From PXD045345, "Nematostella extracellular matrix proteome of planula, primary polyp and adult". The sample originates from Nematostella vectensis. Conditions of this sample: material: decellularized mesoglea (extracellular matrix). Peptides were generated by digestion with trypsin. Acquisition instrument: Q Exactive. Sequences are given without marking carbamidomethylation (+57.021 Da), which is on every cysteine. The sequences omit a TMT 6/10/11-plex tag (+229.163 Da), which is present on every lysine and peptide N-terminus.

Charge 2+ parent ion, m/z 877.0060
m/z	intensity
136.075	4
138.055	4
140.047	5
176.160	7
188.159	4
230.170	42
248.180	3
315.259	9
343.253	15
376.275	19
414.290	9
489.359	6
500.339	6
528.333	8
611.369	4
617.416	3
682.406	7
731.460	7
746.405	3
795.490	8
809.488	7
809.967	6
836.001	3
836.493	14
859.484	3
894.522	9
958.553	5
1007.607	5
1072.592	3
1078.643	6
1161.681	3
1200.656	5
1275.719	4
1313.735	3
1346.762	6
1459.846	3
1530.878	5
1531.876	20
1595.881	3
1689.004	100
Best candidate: LANM(+15.99)ALYNQIK
Estimated probability: 0.99
Calculated monoisotopic mass: 1752.0010 Da; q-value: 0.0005; Source protein: Complement component C3 (NvC3-1, B9X080); Precursor neutral mass: 1751.997 Da; Order taken from the database: none
Labelled peaks: 136.075: imm(Y) | 230.170: cleaved tag | 315.259: a1 | 343.253: b1 | 376.275: y1 | 414.290: b2 | 489.359: y2 | 500.339: a3 | 528.333: b3 | 611.369: b4-CH4SO | 617.416: y3 | 682.406: b5-CH4SO | 731.460: y4 | 746.405: b5 | 795.490: b6-CH4SO | 859.484: b6 | 894.522: y5 | 958.553: b7-CH4SO | 1007.607: y6 | 1072.592: b8-CH4SO | 1078.643: y7 | 1161.681: y8-CH4SO | 1200.656: b9-CH4SO | 1275.719: y9-CH4SO | 1313.735: b10-CH4SO | 1346.762: y10-CH4SO